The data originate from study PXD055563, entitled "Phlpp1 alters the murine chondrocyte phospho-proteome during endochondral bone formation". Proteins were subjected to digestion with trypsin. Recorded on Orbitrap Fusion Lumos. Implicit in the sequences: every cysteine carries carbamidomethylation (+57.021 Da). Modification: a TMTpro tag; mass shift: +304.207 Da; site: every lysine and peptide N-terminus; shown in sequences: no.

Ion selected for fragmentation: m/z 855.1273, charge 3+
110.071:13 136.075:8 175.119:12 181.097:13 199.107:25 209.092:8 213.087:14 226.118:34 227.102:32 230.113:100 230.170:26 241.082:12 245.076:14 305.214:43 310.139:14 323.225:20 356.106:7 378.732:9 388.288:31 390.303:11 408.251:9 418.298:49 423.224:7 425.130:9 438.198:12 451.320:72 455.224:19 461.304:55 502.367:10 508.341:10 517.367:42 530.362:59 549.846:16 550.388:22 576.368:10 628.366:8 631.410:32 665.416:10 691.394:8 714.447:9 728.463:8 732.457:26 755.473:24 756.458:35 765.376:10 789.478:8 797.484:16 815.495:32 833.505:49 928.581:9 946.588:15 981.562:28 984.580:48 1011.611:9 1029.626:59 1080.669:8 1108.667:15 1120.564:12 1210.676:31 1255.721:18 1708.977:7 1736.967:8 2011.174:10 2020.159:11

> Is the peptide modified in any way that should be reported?
Yes, phosphorylation on T7.

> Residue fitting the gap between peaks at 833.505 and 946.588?
Taking the difference yields 113.083, in agreement with leucine or isoleucine (L/I), residue mass 113.084.

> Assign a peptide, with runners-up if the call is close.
{"LVNTTIT(ph)PEPEPKPQPN": 0.99}

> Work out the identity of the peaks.
internal-PE-CO (199.11), internal-PE-H2O (209.09), y2-NH3 (213.09), internal-PQ (226.12), internal-PE (227.10), y2 (230.11), whole tag (305.21), a1 (390.30), b1 (418.30), y4-NH3 (438.20), y4 (455.22), internal-PK-CO (502.37), b2 (517.37), internal-PK (530.36), b3 (631.41), b4-H2O (714.45), b4 (732.46), internal-PKPQ (755.47), internal-PEPK (756.46), b5-H2O (815.50), b5 (833.51), b6-H2O (928.58), b6 (946.59), internal-PEPKPQ (981.56), y6 (984.58), b7-H3PO4 (1029.63), y8 (1210.68), b9-H3PO4 (1255.72), b13-H3PO4 (2011.17)

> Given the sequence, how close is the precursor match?
Referenced to the computed m/z of 855.1270, the error is +0.4 ppm.